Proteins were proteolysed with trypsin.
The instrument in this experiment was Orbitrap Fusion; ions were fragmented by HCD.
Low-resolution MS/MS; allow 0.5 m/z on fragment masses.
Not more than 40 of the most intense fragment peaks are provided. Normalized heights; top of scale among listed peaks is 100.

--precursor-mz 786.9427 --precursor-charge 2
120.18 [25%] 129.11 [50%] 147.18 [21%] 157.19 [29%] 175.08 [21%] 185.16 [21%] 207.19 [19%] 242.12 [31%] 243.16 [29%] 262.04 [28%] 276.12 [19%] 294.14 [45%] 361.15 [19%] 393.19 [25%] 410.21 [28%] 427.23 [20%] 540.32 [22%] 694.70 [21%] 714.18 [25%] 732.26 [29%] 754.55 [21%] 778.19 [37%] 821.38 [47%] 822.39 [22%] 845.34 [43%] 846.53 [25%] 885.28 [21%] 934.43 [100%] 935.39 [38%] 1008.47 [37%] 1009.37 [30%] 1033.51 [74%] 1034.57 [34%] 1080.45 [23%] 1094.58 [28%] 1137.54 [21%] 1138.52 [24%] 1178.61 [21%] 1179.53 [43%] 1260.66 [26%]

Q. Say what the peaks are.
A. [(129.11, "y1-H2O"), (147.18, "y1"), (157.19, "a2"), (185.16, "b2"), (242.12, "b3"), (410.21, "b5-NH3"), (427.23, "b5"), (540.32, "b6"), (694.70, "y14++"), (778.19, "prec-H2O++"), (821.38, "y8"), (822.39, "y8 isotope"), (934.43, "y9"), (935.39, "y9 isotope"), (1033.51, "y10"), (1034.57, "y10 isotope"), (1260.66, "y12")]

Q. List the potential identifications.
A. ALGANLVLTEGAKGMK (99%)

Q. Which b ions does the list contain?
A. b2, b3, b5 and b6.

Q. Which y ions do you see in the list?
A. y1, y8, y9, y10, y12 and y14.

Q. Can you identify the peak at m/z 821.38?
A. The peak at m/z 821.38 comes from y8, that is, the last 8 residues (TEGAKGMK), charge 1+.